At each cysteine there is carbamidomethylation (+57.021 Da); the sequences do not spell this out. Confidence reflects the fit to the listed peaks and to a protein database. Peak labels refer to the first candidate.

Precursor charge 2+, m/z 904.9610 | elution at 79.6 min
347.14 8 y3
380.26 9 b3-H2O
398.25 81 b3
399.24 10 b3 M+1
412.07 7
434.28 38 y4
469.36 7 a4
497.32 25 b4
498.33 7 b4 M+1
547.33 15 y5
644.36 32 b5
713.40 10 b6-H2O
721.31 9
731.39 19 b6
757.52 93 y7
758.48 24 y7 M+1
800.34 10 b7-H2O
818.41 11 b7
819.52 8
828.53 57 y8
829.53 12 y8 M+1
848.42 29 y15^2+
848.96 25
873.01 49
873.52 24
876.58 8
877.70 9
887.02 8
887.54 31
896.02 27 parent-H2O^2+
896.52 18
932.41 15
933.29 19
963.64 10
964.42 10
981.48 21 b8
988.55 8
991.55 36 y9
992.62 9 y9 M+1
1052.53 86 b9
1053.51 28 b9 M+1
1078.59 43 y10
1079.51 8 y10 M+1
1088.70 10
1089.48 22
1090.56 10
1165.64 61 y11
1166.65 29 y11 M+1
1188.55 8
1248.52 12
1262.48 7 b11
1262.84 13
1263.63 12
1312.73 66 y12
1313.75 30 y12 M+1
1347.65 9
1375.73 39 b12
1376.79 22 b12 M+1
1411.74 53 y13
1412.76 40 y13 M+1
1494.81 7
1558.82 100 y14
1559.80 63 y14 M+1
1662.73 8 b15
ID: IHFVM(ox)SSYAPIISAEK [99%]
Calculated mass: 1807.9179 Da | Bonds covered: 13 of 15 | Residues whose order the peaks leave open: P10-I11, A14-E15

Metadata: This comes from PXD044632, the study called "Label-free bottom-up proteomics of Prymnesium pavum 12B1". In terms of species, the sample is from Prymnesium parvum. Experimental condition: strain: 12B1; material: lyophilized cell pellet; extract: tryptic peptides (urea/SDS lysate). The digestion used trypsin. Setup: Orbitrap Fusion, CID. Fragments were measured at unit resolution, so match them within 0.5 m/z.